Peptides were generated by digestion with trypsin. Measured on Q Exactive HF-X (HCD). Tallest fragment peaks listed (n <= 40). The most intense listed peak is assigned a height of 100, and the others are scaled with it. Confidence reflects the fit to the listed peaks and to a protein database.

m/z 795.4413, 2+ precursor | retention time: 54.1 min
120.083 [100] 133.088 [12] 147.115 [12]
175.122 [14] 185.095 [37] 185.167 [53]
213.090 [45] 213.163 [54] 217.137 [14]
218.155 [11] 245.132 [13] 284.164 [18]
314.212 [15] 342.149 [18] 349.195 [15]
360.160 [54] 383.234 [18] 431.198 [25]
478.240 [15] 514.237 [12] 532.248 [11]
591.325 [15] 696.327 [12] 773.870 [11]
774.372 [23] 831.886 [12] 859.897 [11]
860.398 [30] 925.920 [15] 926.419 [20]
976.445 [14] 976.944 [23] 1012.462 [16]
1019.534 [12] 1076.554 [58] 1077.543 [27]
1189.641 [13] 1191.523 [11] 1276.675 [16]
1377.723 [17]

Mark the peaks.
1076.554 [y10], 213.163 [b2], 185.167 [a2], 383.234 [b4-H2O], 1377.723 [y13], 1276.675 [y12], 591.325 [y5], 349.195 [y3], 314.212 [b3], 478.240 [y4], 1189.641 [y11], 1019.534 [y9], 147.115 [y1], 218.155 [y2]

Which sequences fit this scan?
1. VLTSLGNSNILEMAK	99%

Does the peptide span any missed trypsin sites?
None present.

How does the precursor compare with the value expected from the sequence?
The m/z calculates to 795.4320, so the error is +11.7 ppm.